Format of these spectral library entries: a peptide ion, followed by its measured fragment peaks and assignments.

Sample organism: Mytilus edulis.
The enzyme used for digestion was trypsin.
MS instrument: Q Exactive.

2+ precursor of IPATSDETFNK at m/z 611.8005
86.096 100 immonium L/I
91.058 7
98.060 6
102.055 14 immonium E
110.071 25
120.080 34 immonium F
129.102 86 y1-H2O
130.086 25 y1-NH3
136.075 28
138.055 62
141.102 63 internal-PA-CO
147.113 37 y1
166.085 6
167.055 8
169.097 70 internal-PA
169.133 26
175.118 16
183.149 24 a2
202.052 16
211.143 27 b2
217.136 20
219.079 24
226.117 19
226.154 8
231.096 6 internal-ET
239.095 26
240.095 17
244.128 7 y2-NH3
244.164 33
261.154 34 y2
270.143 14 internal-PAT
285.008 20
298.101 6
299.061 28
355.068 47
356.070 59
357.066 35
408.222 16 y3
420.218 8
426.157 6
429.216 6
472.203 16 internal-PATSD
509.271 20 y4
519.289 18
546.250 36 y10-H2O 2+
555.175 6
555.257 74 y10 2+
559.282 14
579.798 7
618.380 13
638.310 23 y5
672.367 8
684.285 7
702.304 7
743.396 16
753.332 8 y6
840.369 36 y7
857.440 18
941.419 80 y8
994.443 12 y9-H2O
1004.513 26
1005.504 13
1012.453 76 y9
1109.508 38 y10
Probability correct: 0.99

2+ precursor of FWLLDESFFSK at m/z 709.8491
101.071 3
102.055 3 immonium E
103.054 3
110.071 3
120.080 100 immonium F
123.080 3
129.102 17 y1-H2O
130.064 5
130.086 4 y1-NH3
132.080 15
136.075 14
147.091 14
147.112 14 y1
159.091 27 immonium W
170.059 4
175.086 92
175.118 4
187.070 3
187.085 20
197.127 2
199.180 3 internal-LL-CO
201.122 7 internal-LD-CO
213.086 2
217.079 4 internal-ES
227.174 3 internal-LL
229.117 3 internal-LD
233.163 5
234.144 15 y2
235.107 8 internal-SF
244.091 13
245.075 3 internal-DE
255.148 3
272.173 12
306.158 66 a2
313.149 3
314.096 8 internal-DES-H2O
315.201 4
330.179 4
332.107 4 internal-DES
334.154 66 b2
342.201 3 internal-LLD
346.138 3
373.188 4
381.211 20 y3
382.171 3 internal-SFF
430.231 3
445.201 2
447.237 5 b3
461.164 8
520.214 3
528.278 9 y4
558.272 4
574.247 2
615.309 13 y5
645.796 3
687.333 3
705.333 4
744.351 12 y6
818.105 2
859.380 31 y7
902.482 3
972.463 36 y8
1085.546 45 y9
1271.605 2
Probability correct: 0.90

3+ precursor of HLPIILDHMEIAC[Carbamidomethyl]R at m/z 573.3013
119.048 6
120.080 69
129.102 33
130.085 10
136.075 100
147.112 17
159.091 22
169.132 6
173.128 24
175.118 33 y1
177.101 24
178.133 19
183.148 38
191.080 26
197.127 11
199.179 11
201.122 16
205.096 15
207.111 10
211.143 39
215.138 11
217.080 9
223.154 67 a2
235.107 9
244.164 10
249.158 9
251.149 51 b2
261.155 9
322.154 18
324.227 14 internal-LPI
408.224 10
428.260 9
458.706 12 y7 2+
519.269 15 y4
528.772 6
529.277 9
551.292 14
557.302 11
586.285 5
629.300 14 y10 2+
630.314 5
648.308 23 y5
651.807 40
652.240 16
660.365 5
664.371 10
683.805 15
684.303 22
712.373 12
734.370 16 y12 2+
744.840 11
745.354 20
745.841 17
774.406 14
777.851 5
779.346 32 y6
842.424 11
875.448 6
916.406 38 y7
936.511 12
1016.542 8
1031.427 25 y8
1144.514 24 y9
1257.601 15 y10
Probability correct: 0.99

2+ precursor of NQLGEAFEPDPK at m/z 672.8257
99.055 13
101.071 18 immonium Q
102.055 15 immonium E
110.071 36
115.050 10
120.081 29 immonium F
129.066 34
129.102 78 y1-H2O
130.086 17 y1-NH3
132.077 53
136.075 36
147.113 41 y1
159.076 15
159.091 10
171.112 10
173.092 10
173.128 11
175.086 8
175.119 37
180.102 12
181.061 12
187.072 19
197.128 10
201.122 12
209.055 15
213.086 6
217.081 8
219.113 6
225.099 19 b2-H2O
226.082 49 b2-NH3
226.154 11 y2-H2O
243.108 74 b2
244.165 100 y2
258.108 16 internal-GEA
260.196 11
268.093 9
332.089 10
338.182 10 b3-H2O
356.191 21 b3
368.228 11
385.255 79
402.233 11
428.212 10 internal-QLGE
437.252 6
456.245 35 y4
498.339 54
504.759 11
613.367 20
684.399 9
732.348 9 y6
741.425 51
795.360 12
803.391 12 y7
818.388 6
838.388 11
856.453 35
958.424 21
970.473 11
988.564 26
989.426 33
1036.506 17
1100.489 6
1102.534 25 y10
1160.494 9
Probability correct: 0.99

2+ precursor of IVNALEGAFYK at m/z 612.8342
86.096 100 immonium L/I
87.055 3 immonium N
101.071 8 internal-GA-CO
102.055 5 immonium E
110.071 6
120.080 14 immonium F
129.065 4 internal-GA
129.102 13 y1-H2O
130.085 7 y1-NH3
133.043 3
136.075 13 immonium Y
147.112 9 y1
155.117 3
158.092 7 internal-NA-CO
159.090 3
169.133 4
171.112 5
173.127 7
175.118 13
185.164 32 a2
186.087 7 internal-NA
197.127 4
201.122 5
212.102 4
213.158 11 b2
214.118 3 internal-VN
215.138 3
271.173 3
276.132 3 internal-GAF
285.154 3 internal-VNA
299.170 5 internal-NAL
310.175 8 y2
312.165 3
327.201 6 b3
329.190 7
357.065 5
454.226 2
457.245 11 y3
470.331 5
528.279 2 y4
552.310 5
556.263 2
585.300 12 y5
620.312 8
647.330 2
648.331 5
681.376 11
703.338 3
714.341 12 y6
738.892 9
748.367 5
754.473 3
795.395 4
796.402 6
818.904 11
827.427 8 y7
862.424 15
898.460 7 y8
981.479 4
982.477 4
1005.532 8
1012.505 18 y9
1110.531 5
1111.555 5
Probability correct: 0.99